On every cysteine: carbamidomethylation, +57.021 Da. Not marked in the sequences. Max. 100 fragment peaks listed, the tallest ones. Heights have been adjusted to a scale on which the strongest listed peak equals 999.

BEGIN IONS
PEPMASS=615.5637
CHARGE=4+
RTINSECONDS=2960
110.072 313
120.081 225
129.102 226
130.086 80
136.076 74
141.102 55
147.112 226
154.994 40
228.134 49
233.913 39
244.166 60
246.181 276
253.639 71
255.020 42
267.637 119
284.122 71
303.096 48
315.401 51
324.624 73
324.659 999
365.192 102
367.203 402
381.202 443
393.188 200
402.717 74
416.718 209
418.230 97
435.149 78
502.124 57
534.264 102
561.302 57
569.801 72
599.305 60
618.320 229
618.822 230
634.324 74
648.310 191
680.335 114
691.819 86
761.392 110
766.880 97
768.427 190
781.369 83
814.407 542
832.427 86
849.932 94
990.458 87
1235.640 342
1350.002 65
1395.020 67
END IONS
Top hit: PADLHNLAPGTHPPFLTFN(deam)GDVK, confident, 99%
Modified residues: deamidation on N19
Formula: C113H167N29O33
Theoretical neutral mass: 2458.2281 Da
Explained intensity: 77%
Protein: Chloride intracellular channel protein 5 (CLIC5, Q9NZA1)
Measured neutral mass: 2458.226 Da
Fragment annotation:
| m/z | ion |
|---|---|
| 147.11 | y1 |
| 246.18 | y2 |
| 418.23 | y4 |
| 680.34 | y6 |
| 781.37 | y7 |
| 569.80 | y10++ |
| 1235.64 | y11 |
| 618.32 | y11++ |
| 814.41 | y15++ |
| 849.93 | y16++ |
| 284.12 | b3 |
| 534.26 | b5 |
| 267.64 | b5++ |
| 648.31 | b6 |
| 324.66 | b6++ |
| 761.39 | b7 |
| 381.20 | b7++ |
| 832.43 | b8 |
| 416.72 | b8++ |
| 129.10 | y1-H2O |
| 130.09 | y1-NH3 |
| 141.10 | a2 |
| 228.13 | NL internal |
| 365.19 | LHN internal |
| 393.19 | PGTH internal |
| 435.15 | FN(deam)GD internal |
| 110.07 | imm(H) |
| 120.08 | imm(F) |
| 618.82 | y11++ isotope |

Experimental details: Taxon: Homo sapiens. Cleaved with trypsin. Fragmentation = HCD.